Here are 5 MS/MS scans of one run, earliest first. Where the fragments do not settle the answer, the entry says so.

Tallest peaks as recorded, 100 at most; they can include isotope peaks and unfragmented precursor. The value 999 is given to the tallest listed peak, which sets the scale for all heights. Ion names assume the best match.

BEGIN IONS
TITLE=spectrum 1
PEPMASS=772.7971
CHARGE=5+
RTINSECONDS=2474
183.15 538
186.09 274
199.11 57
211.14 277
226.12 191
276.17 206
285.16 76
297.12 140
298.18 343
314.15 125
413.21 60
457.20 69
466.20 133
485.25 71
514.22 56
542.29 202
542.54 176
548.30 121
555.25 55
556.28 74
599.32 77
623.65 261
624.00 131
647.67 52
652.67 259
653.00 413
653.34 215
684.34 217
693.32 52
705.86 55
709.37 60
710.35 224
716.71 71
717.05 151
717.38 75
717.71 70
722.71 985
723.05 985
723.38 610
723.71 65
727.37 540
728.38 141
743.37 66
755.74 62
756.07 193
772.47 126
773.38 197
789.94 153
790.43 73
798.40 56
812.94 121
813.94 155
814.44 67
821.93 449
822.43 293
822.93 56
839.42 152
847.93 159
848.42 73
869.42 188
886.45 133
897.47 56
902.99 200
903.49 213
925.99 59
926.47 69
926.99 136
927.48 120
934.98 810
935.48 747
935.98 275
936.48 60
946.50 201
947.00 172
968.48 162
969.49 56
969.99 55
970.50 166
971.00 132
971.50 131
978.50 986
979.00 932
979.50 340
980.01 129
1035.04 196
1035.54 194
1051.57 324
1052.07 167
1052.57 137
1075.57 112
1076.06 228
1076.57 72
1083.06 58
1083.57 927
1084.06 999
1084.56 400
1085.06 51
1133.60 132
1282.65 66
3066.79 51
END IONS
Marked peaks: [(276.17, "y2 +TR"), (821.93, "y13++"), (548.30, "y13+++"), (886.45, "y14++ +E"), (934.98, "y15++ +P"), (623.65, "y15+++"), (978.50, "y16++ +S"), (652.67, "y16+++"), (1035.04, "y17++ +I"), (1083.57, "y18++ +P"), (722.71, "y18+++"), (755.74, "y19+++ +V"), (599.32, "b5"), (727.37, "b6 +Q"), (1282.65, "b12"), (705.86, "b13++ +Q"), (798.40, "b15++ +GQ"), (847.93, "b16++ +V"), (1084.56, "y9-CH4SO"), (812.94, "y13-H2O++"), (902.99, "y15-CH4SO++"), (925.99, "y15-H2O++"), (926.47, "y15-NH3++"), (946.50, "y16-CH4SO++"), (1051.57, "y18-CH4SO++"), (226.12, "b2-NH3"), (709.37, "b6-H2O"), (710.35, "b6-NH3"), (839.42, "b16-NH3++"), (183.15, "PI-CO internal"), (186.09, "QG internal"), (211.14, "PI internal"), (285.16, "GVQ internal"), (298.18, "PIS internal"), (314.15, "QGQ internal"), (413.21, "VQGQ internal"), (556.28, "PQSSGV internal"), (653.00, "y16+++ isotope"), (653.34, "y16+++ 2nd isotope"), (723.05, "y18+++ isotope"), (723.38, "y18+++ 2nd isotope"), (723.71, "y18+++ 3rd isotope"), (728.38, "b6 isotope"), (822.43, "y13++ isotope"), (822.93, "y13++ 2nd isotope"), (903.49, "y15-CH4SO++ isotope"), (935.48, "y15++ isotope"), (935.98, "y15++ 2nd isotope"), (936.48, "y15++ 3rd isotope"), (947.00, "y16-CH4SO++ isotope"), (979.00, "y16++ isotope"), (979.50, "y16++ 2nd isotope"), (980.01, "y16++ 3rd isotope"), (1035.54, "y17++ isotope"), (1052.07, "y18-CH4SO++ isotope"), (1052.57, "y18-CH4SO++ 2nd isotope"), (1084.06, "y18++ isotope")]
Suggested sequence: NKENLQPQSSGVQGQVPISPEPLQRPEM[+15.9949]LKEETR (90%)
Mods: oxidation on M28 | Share of listed intensity explained: 78% | Neutral mass: 3858.949 Da | Order not fixed by the main ion series: N1-L5, P7-V12, G14-Q15, P22-E32, T33-R34

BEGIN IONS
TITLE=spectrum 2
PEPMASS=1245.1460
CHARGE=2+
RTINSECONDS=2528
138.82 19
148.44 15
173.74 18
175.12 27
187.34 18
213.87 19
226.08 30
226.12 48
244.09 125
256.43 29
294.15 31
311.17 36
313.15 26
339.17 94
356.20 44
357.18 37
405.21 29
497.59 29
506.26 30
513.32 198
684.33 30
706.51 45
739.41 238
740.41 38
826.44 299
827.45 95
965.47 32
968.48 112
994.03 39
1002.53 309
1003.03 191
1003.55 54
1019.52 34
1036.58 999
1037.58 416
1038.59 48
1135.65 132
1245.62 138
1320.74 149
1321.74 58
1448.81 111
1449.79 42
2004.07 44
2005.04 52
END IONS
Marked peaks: [(175.12, "y1 +R"), (513.32, "y4 +PLQ"), (739.41, "y6 +PE"), (826.44, "y7 +S"), (1036.58, "y9 +PI"), (1135.65, "y10 +V"), (1320.74, "y12 +GQ"), (1448.81, "y13 +Q"), (2004.07, "y19"), (1002.53, "y19++"), (244.09, "b2 +EN"), (357.18, "b3 +L"), (994.03, "y19-NH3++"), (226.08, "b2-H2O"), (339.17, "b3-H2O"), (226.12, "QP internal"), (313.15, "PQS internal"), (356.20, "NLQ internal"), (740.41, "y6 isotope"), (1003.03, "y19++ isotope"), (1037.58, "y9 isotope"), (1038.59, "y9 2nd isotope"), (1321.74, "y12 isotope")]
Suggested sequence: ENLQPQSSGVQGQVPISPEPLQR selected as M+1 (90%)
Mods: none | Share of listed intensity explained: 80% | Neutral mass: 2488.277 Da (M+1 peak) | Order not fixed by the main ion series: E1-N2, P5-V10, G12-Q13, P15-I16, P18-E19, P20-Q22

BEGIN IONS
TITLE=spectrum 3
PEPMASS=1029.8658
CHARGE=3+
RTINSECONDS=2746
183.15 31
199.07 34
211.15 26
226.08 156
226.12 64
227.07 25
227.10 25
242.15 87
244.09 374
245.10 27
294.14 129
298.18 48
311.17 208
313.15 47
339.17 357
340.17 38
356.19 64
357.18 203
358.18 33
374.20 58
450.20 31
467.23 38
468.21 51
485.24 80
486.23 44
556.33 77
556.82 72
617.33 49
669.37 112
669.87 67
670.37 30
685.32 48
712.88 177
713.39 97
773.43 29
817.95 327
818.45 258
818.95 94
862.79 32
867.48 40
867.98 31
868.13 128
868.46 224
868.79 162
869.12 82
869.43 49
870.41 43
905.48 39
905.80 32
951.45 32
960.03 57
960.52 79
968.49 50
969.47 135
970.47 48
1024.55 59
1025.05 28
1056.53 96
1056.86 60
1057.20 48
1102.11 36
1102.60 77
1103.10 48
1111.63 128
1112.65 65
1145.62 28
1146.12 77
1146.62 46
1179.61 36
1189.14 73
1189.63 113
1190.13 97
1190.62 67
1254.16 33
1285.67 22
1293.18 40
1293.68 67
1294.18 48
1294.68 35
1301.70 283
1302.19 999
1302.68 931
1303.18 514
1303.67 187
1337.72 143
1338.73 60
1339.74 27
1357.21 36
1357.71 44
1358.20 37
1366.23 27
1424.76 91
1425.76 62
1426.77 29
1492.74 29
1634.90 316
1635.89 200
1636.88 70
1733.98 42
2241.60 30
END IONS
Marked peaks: [(617.33, "y5"), (773.43, "y6 +R"), (1111.63, "y9 +PLQ"), (1337.72, "y11 +PE"), (669.37, "y11++"), (1424.76, "y12 +S"), (712.88, "y12++"), (1634.90, "y14 +PI"), (817.95, "y14++"), (1733.98, "y15 +V"), (867.48, "y15++"), (960.03, "y17++ +GQ"), (1024.55, "y18++ +Q[+0.9840]"), (1102.60, "y20++ +GV"), (1146.12, "y21++ +S"), (1189.63, "y22++ +S"), (1302.19, "y24++ +PQ"), (1366.23, "y25++ +Q"), (244.09, "b2 +EN"), (357.18, "b3 +L"), (485.24, "b4 +Q"), (1293.18, "y24-H2O++"), (1357.21, "y25-H2O++"), (226.08, "b2-H2O"), (227.07, "b2-NH3"), (339.17, "b3-H2O"), (467.23, "b4-H2O"), (468.21, "b4-NH3"), (183.15, "PI-CO internal"), (211.15, "PI internal"), (226.12, "QP internal"), (227.10, "PE internal"), (242.15, "LQ internal"), (298.18, "PIS internal"), (313.15, "PQS internal"), (356.19, "NLQ internal"), (245.10, "b2 isotope"), (340.17, "b3-H2O isotope"), (358.18, "b3 isotope"), (669.87, "y11++ isotope"), (713.39, "y12++ isotope"), (818.45, "y14++ isotope"), (818.95, "y14++ 2nd isotope"), (867.98, "y15++ isotope"), (960.52, "y17++ isotope"), (1025.05, "y18++ isotope"), (1103.10, "y20++ isotope"), (1146.62, "y21++ isotope"), (1190.13, "y22++ isotope"), (1293.68, "y24-H2O++ isotope"), (1294.18, "y24-H2O++ 2nd isotope"), (1294.68, "y24-H2O++ 3rd isotope"), (1302.68, "y24++ isotope"), (1303.18, "y24++ 2nd isotope"), (1303.67, "y24++ 3rd isotope"), (1338.73, "y11 isotope"), (1339.74, "y11 2nd isotope"), (1357.71, "y25-H2O++ isotope"), (1358.20, "y25-H2O++ 2nd isotope"), (1425.76, "y12 isotope"), (1426.77, "y12 2nd isotope"), (1635.89, "y14 isotope"), (1636.88, "y14 2nd isotope")]
Suggested sequence: ENLQPQSSGVQ[+0.9840]GQVPISPEPLQRPEMLK (65%); or ENLQPQSSGVQGQ[+0.9840]VPISPEPLQRPEMLK (30%)
Neutral mass: 3086.576 Da

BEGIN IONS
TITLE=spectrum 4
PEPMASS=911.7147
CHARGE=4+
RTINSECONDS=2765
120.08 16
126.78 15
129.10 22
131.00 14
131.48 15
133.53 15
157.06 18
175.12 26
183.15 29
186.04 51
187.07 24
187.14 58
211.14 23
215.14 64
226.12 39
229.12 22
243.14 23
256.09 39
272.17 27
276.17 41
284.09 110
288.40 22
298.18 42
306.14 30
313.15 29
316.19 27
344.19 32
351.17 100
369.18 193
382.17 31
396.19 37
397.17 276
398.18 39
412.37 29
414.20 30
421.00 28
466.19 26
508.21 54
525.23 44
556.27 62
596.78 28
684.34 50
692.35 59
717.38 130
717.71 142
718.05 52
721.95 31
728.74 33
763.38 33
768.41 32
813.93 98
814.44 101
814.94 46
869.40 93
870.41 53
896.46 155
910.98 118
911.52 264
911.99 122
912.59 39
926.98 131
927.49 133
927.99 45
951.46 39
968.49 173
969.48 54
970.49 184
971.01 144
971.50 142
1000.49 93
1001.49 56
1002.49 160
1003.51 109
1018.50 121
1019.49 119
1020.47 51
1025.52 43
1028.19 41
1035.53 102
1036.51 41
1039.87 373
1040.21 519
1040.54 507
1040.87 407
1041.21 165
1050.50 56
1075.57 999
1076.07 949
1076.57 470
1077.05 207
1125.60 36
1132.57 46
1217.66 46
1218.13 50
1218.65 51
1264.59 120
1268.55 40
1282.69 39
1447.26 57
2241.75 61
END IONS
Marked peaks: [(175.12, "y1 +R"), (276.17, "y2 +T"), (1035.53, "y8"), (1132.57, "y9 +P"), (813.93, "y13++"), (926.98, "y15++ +PE"), (970.49, "y16++ +S"), (1075.57, "y18++ +PI"), (717.38, "y18+++"), (1217.66, "y21++ +GQV"), (1039.87, "y28+++"), (1018.50, "y8-NH3"), (298.18, "PIS internal"), (313.15, "PQS internal"), (556.27, "PQSSGV internal"), (717.71, "y18+++ isotope"), (718.05, "y18+++ 2nd isotope"), (927.49, "y15++ isotope"), (927.99, "y15++ 2nd isotope"), (1019.49, "y8-NH3 isotope"), (1040.21, "y28+++ isotope"), (1040.54, "y28+++ 2nd isotope"), (1040.87, "y28+++ 3rd isotope"), (1076.07, "y18++ isotope"), (1076.57, "y18++ 2nd isotope")]
Suggested sequence: [+42.0106]-ENLQPQSSGVQGQVPISPEPLQRPEMLKEETR (90%)
Mods: acetylation on the N-terminus | Share of listed intensity explained: 54% | Neutral mass: 3642.830 Da | Order not fixed by the main ion series: E1-Q4, P5-Q11, G12-V14, P15-I16, P18-E19, P20-R23, E25-E30

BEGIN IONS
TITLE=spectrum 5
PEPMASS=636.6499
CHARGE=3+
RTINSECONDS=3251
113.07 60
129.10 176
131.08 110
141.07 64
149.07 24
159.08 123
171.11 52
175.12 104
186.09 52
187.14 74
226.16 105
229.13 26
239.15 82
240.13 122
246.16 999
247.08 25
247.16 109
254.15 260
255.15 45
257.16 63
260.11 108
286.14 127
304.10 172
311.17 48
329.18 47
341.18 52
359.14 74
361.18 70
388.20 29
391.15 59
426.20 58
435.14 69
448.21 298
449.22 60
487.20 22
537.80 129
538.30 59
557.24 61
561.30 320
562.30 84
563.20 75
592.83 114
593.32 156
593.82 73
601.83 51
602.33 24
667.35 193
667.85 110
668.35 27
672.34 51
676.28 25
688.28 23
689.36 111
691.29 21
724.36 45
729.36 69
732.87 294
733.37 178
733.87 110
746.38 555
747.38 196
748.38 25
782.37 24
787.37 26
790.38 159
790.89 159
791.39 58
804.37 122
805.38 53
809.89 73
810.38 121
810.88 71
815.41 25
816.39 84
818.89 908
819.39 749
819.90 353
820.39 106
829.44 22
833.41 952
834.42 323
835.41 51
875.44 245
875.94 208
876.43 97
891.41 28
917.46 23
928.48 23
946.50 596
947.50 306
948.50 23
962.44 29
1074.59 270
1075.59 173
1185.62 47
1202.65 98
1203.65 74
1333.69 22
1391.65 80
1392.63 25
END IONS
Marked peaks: [(175.12, "y1 +R"), (246.16, "y2 +A"), (361.18, "y3 +D"), (448.21, "y4 +S"), (561.30, "y5 +L"), (689.36, "y6 +Q"), (746.38, "y7 +G"), (833.41, "y8 +S"), (946.50, "y9 +L"), (1074.59, "y10 +K"), (537.80, "y10++"), (1202.65, "y11 +Q"), (601.83, "y11++"), (1333.69, "y12 +M"), (667.35, "y12++"), (732.87, "y13++ +M"), (790.38, "y14++ +D"), (818.89, "y15++ +G"), (875.44, "y16++ +I"), (159.08, "b2 +GT"), (329.18, "b4 +IG"), (962.44, "b9"), (229.13, "y2-NH3"), (672.34, "y6-NH3"), (729.36, "y7-NH3"), (815.41, "y8-H2O"), (928.48, "y9-H2O"), (1185.62, "y11-NH3"), (592.83, "y11-H2O++"), (724.36, "y13-NH3++"), (809.89, "y15-H2O++"), (810.38, "y15-NH3++"), (141.07, "b2-H2O"), (254.15, "b3-H2O"), (311.17, "b4-H2O"), (426.20, "b5-H2O"), (557.24, "b6-H2O"), (688.28, "b7-H2O"), (131.08, "a2"), (171.11, "IG internal"), (186.09, "GQ internal"), (247.08, "DM internal"), (257.16, "QK internal"), (260.11, "MQ internal"), (286.14, "IGD internal"), (304.10, "GDM internal"), (388.20, "MQK internal"), (391.15, "MMQ internal"), (435.14, "GDMM internal"), (247.16, "y2 isotope"), (255.15, "b3-H2O isotope"), (449.22, "y4 isotope"), (538.30, "y10++ isotope"), (562.30, "y5 isotope"), (602.33, "y11++ isotope"), (667.85, "y12++ isotope"), (668.35, "y12++ 2nd isotope"), (733.37, "y13++ isotope"), (733.87, "y13++ 2nd isotope"), (747.38, "y7 isotope"), (748.38, "y7 2nd isotope"), (790.89, "y14++ isotope"), (791.39, "y14++ 2nd isotope"), (810.88, "y15-NH3++ isotope"), (819.39, "y15++ isotope"), (819.90, "y15++ 2nd isotope"), (820.39, "y15++ 3rd isotope"), (834.42, "y8 isotope"), (835.41, "y8 2nd isotope"), (875.94, "y16++ isotope"), (947.50, "y9 isotope"), (948.50, "y9 2nd isotope"), (1075.59, "y10 isotope"), (1203.65, "y11 isotope")]
Suggested sequence: GTIGDMMQKLSGQLSDAR (99%)
Mods: none | Share of listed intensity explained: 88% | Neutral mass: 1906.928 Da | Order not fixed by the main ion series: G1-T2

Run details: Organism(s): Homo sapiens. Digestion enzyme: trypsin. Which fragmentation method? HCD.